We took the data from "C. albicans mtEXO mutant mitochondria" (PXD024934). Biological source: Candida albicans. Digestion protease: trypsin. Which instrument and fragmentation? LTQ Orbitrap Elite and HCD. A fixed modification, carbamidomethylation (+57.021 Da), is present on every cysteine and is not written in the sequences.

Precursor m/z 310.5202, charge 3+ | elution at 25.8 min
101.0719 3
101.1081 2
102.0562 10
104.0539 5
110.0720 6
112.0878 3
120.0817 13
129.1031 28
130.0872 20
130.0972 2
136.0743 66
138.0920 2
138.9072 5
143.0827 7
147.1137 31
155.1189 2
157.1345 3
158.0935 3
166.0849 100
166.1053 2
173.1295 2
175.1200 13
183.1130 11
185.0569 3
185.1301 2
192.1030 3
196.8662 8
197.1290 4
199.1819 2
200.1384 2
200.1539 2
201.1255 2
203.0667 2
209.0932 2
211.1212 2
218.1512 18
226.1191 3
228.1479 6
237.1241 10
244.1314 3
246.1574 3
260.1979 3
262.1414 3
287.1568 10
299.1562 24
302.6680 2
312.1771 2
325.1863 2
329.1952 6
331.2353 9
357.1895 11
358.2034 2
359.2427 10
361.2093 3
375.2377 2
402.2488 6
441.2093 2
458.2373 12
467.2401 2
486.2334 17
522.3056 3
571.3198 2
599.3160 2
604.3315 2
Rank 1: RAEEIIAK
Confidence in the match: 0.99
Not ruled out: -
Formula: C40H72N12O13
Theoretical neutral mass: 928.5342 Da
Precursor mass error: +4.9 ppm
Explained intensity: 34%
Cleavages seen: 6 of 7
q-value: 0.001
Protein: Uncharacterized protein (CAALFM_C200400CA, A0A1D8PG37)
Species: Candida albicans
Residues the ladder does not order: R1-A2
Peak assignments:
147.1137: y1
218.1512: y2
331.2353: y3
228.1479: b2
357.1895: b3
486.2334: b4
599.3160: b5
129.1031: y1-H2O
130.0872: y1-NH3
200.1384: y2-H2O
201.1255: y2-NH3
211.1212: b2-NH3
200.1539: a2
329.1952: a3
458.2373: a4
571.3198: a5
101.1081: imm K
102.0562: imm E
112.0878: imm R-NH3